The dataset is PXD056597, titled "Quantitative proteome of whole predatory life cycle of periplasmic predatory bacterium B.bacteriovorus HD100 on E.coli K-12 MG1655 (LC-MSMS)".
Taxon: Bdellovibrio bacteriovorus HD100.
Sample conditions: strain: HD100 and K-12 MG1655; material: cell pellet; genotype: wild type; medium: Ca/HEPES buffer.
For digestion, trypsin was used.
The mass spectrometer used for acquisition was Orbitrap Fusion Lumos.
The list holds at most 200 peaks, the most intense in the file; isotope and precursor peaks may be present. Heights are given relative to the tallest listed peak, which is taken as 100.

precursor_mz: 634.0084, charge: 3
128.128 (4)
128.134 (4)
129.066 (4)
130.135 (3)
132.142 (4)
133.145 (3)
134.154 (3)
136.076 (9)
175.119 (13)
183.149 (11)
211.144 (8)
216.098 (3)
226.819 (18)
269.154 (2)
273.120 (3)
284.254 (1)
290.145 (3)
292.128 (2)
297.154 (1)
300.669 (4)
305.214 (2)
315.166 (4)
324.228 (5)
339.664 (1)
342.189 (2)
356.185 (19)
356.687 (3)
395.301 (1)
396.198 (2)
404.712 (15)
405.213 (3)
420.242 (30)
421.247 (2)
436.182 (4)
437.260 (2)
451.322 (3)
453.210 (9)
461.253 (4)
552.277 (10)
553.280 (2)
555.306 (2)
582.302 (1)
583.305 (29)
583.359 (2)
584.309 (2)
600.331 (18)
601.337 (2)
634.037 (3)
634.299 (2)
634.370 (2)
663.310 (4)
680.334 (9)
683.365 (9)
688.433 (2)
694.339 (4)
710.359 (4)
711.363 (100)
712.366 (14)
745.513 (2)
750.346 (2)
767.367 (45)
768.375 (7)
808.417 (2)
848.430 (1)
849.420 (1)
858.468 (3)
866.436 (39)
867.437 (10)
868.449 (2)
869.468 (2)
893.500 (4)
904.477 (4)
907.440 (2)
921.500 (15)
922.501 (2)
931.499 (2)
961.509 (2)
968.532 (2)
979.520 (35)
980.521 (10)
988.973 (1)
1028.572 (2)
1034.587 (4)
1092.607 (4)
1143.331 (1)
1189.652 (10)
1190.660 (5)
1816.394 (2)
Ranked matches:
1) (tmtpro)-DYQPLLVSQVYDR, high, 99%
Modifications: a TMTpro tag on the N-terminus; Chemical formula: C80[13C]7H135N19[15N]2O26; Monoisotopic mass: 1899.0063 Da; Mass error: -1.5 ppm; Backbone bonds with an ion: 12 of 12; Taxon: Bdellovibrio bacteriovorus; Residues the ladder does not order: none
Peak assignments: [(128.128, "tag reporter"), (128.134, "tag reporter"), (130.135, "tag reporter"), (132.142, "tag reporter"), (133.145, "tag reporter"), (134.154, "tag reporter"), (136.076, "immonium Y"), (175.119, "y1"), (183.149, "int(PL-28)"), (211.144, "int(PL)"), (216.098, "int(SQ)"), (273.120, "y2-17"), (290.145, "y2"), (292.128, "int(YQ)"), (297.154, "int(VSQ-18)"), (305.214, "intact tag"), (315.166, "int(VSQ)"), (324.228, "int(PLL)"), (420.242, "b1"), (421.247, "b1 M+1"), (436.182, "y3-17"), (453.210, "y3"), (552.277, "y4"), (553.280, "y4 M+1"), (555.306, "a2"), (583.305, "b2"), (584.309, "b2 M+1"), (663.310, "y5-17"), (680.334, "y5"), (683.365, "a3"), (694.339, "b3-17"), (711.363, "b3"), (712.366, "b3 M+1"), (750.346, "y6-17"), (767.367, "y6"), (768.375, "y6 M+1"), (808.417, "b4"), (848.430, "y7-18"), (866.436, "y7"), (867.437, "y7 M+1"), (893.500, "a5"), (904.477, "b5-17"), (921.500, "b5"), (922.501, "b5 M+1"), (961.509, "y8-18"), (979.520, "y8"), (980.521, "y8 M+1"), (1034.587, "b6"), (1092.607, "y9"), (1189.652, "y10"), (1190.660, "y10 M+1")]